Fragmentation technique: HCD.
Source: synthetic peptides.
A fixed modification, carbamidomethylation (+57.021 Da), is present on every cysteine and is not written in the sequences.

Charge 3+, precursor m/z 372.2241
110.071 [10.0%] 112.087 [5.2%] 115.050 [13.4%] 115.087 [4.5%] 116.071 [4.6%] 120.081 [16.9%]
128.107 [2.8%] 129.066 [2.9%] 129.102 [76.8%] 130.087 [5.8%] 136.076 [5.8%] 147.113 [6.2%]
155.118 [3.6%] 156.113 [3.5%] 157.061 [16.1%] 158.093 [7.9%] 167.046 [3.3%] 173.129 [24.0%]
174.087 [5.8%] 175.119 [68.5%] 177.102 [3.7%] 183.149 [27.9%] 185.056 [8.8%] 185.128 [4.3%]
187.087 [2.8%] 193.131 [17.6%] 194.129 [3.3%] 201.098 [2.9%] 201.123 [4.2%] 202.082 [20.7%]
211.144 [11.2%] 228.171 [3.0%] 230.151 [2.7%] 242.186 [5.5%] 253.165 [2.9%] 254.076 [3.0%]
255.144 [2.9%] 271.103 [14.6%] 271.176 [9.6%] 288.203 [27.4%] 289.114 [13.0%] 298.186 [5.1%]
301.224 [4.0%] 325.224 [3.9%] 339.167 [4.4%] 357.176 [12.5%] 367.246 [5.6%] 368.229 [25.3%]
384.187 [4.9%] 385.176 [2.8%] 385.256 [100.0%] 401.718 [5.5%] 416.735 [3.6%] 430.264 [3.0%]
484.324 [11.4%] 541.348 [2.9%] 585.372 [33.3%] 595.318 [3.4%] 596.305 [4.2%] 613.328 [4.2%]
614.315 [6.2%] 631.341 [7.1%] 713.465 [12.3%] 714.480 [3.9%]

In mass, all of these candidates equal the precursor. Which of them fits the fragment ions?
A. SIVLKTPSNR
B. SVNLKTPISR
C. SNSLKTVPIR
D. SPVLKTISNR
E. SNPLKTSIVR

SNSLKTVPIR, option C.

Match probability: 99%
Assigned peaks: 175.12 (y1+), 288.20 (y2+), 385.26 (y3+), 193.13 (y3++), 484.32 (y4+), 585.37 (y5+), 713.47 (y6+), 202.08 (b2+), 289.11 (b3+), 631.34 (b6+), 158.09 (y1-NH3+), 271.18 (y2-NH3+), 367.25 (y3-H2O+), 368.23 (y3-NH3+), 185.06 (b2-NH3+), 271.10 (b3-H2O+), 384.19 (b4-H2O+), 613.33 (b6-H2O+), 614.32 (b6-NH3+), 174.09 (a2+), 173.13 (int(SL-CO)), 183.15 (int(PI-CO)), 201.12 (int(SL)), 211.14 (int(PI)), 230.15 (int(KT)), 242.19 (int(LK)), 430.26 (int(SLKT)), 112.09 (imm R-NH3)